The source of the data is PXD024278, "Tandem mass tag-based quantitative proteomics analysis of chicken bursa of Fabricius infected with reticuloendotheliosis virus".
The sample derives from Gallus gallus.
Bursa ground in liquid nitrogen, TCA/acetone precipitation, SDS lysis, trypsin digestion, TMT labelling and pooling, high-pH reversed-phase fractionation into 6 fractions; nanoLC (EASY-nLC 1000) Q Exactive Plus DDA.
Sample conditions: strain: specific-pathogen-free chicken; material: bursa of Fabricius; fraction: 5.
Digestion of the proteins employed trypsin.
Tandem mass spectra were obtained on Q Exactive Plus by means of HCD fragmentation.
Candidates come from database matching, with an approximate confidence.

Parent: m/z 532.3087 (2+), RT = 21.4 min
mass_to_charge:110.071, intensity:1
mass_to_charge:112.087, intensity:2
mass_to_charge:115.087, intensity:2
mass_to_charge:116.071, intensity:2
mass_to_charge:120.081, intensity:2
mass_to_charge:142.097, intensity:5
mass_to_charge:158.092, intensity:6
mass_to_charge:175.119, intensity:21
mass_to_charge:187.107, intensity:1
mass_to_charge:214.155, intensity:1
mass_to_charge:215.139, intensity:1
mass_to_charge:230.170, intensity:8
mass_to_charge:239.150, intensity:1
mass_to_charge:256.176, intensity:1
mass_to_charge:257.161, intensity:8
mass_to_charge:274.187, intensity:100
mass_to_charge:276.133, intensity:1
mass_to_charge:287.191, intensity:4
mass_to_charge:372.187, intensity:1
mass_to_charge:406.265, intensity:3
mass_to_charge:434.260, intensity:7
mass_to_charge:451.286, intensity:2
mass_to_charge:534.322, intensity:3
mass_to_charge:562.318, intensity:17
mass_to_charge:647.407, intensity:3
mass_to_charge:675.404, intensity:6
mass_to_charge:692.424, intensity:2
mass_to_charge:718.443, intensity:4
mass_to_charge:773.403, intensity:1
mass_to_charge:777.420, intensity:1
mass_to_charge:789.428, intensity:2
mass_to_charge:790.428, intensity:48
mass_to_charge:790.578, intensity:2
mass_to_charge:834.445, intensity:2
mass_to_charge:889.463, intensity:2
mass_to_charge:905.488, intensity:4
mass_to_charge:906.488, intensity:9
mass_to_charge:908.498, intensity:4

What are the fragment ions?
175.119 (y1) | 274.187 (y2) | 777.420 (y6) | 287.191 (b1) | 434.260 (b2) | 562.318 (b3) | 675.404 (b4) | 790.428 (b5) | 158.092 (y1-NH3) | 256.176 (y2-H2O) | 257.161 (y2-NH3) | 372.187 (y3-NH3) | 773.403 (b5-NH3) | 406.265 (a2) | 534.322 (a3) | 647.407 (a4) | 276.133 (internal FQ) | 112.087 (imm(R-NH3)) | 120.081 (imm(F)) | 230.170 (whole tag)

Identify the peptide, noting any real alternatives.
(tmt)-GFQLDVR
Confidence: secure, 99%

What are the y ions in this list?
y1, y2 and y6.

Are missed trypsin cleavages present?
No missed sites.